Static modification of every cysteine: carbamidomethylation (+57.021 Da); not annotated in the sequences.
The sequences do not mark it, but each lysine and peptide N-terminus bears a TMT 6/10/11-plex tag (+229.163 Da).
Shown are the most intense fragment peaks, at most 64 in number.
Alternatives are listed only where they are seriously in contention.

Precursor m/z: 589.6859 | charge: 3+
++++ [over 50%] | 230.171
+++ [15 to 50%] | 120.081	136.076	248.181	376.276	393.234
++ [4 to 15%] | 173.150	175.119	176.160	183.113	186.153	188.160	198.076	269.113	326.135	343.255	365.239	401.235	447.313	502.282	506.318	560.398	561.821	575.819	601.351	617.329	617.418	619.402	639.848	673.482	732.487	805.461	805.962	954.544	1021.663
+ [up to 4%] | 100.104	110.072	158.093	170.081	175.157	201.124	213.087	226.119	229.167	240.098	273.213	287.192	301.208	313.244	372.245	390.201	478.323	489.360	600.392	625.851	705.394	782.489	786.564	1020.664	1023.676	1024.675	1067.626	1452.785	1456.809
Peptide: GNTVVLSVEQIK with a sodium ion in place of a proton (+21.982 Da); the site is not settled (confidence 90%)
Source protein: Photosystem II extrinsic protein V (psbV, Q4G368)
Peak labels: whole tag (230.171); b1 (287.192); y1 (376.276); b2 (401.235); y2 (489.360); b3 (502.282); y3-17 (600.392); b4 (601.351); y3 (617.418); y6 (954.544); y7 (1067.626)

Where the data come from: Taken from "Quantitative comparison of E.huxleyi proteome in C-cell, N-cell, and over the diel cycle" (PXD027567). Source organism: Emiliania huxleyi. The protease used was trypsin. MS/MS on Q Exactive HF, fragmentation by HCD.